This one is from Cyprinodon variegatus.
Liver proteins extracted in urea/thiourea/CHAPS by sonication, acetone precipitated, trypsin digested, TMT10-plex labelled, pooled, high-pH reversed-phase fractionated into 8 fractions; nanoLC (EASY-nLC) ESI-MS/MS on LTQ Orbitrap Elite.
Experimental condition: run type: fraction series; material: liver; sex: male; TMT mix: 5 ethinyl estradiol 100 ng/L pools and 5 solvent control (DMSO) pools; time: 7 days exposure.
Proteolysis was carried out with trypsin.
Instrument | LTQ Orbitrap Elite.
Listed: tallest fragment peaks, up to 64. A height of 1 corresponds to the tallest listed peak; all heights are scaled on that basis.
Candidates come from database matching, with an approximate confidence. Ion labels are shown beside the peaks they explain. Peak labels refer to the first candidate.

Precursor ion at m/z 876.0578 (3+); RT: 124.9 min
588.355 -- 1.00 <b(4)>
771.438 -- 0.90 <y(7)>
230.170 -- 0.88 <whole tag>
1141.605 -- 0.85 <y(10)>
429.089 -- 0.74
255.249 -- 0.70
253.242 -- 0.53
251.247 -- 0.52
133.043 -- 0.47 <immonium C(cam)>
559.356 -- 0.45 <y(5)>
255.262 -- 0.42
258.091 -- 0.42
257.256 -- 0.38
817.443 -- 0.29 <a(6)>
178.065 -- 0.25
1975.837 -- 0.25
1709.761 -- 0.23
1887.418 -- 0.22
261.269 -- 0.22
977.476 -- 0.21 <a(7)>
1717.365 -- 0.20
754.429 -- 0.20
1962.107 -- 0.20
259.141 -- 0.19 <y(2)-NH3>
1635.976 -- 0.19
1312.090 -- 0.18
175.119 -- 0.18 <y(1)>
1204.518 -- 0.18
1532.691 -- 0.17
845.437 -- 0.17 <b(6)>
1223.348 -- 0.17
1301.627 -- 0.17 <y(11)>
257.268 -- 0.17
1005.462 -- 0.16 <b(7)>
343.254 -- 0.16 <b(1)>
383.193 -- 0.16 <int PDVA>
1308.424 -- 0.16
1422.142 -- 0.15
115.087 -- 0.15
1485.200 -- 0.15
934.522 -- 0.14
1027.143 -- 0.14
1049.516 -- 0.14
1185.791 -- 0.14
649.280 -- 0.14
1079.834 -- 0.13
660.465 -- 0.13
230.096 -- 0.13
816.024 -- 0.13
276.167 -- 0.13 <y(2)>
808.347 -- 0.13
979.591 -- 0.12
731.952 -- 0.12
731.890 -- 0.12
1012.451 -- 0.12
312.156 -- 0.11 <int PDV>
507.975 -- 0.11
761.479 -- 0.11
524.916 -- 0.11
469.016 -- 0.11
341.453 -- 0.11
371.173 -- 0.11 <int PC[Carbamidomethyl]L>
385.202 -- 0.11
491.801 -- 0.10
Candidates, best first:
1. [TMT6plex]-ISTGPC[Carbamidomethyl]C[Carbamidomethyl]C[Carbamidomethyl]C[Carbamidomethyl]C[Carbamidomethyl]PC[Carbamidomethyl]LPDVAITR | 99%
Modifications: a TMT 6/10/11-plex tag on the N-terminus, carbamidomethylation on C6, carbamidomethylation on C7, carbamidomethylation on C8, carbamidomethylation on C9, carbamidomethylation on C10 and carbamidomethylation on C12
Molecular formula: C102[13C]4H177N30[15N]O34S6
Theoretical neutral mass: 2625.1503 Da
Precursor mass error: +0.5 ppm
Matched intensity: 40%
Backbone bonds with an ion: 10 of 19
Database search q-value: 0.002
Measured neutral mass: 2625.152 Da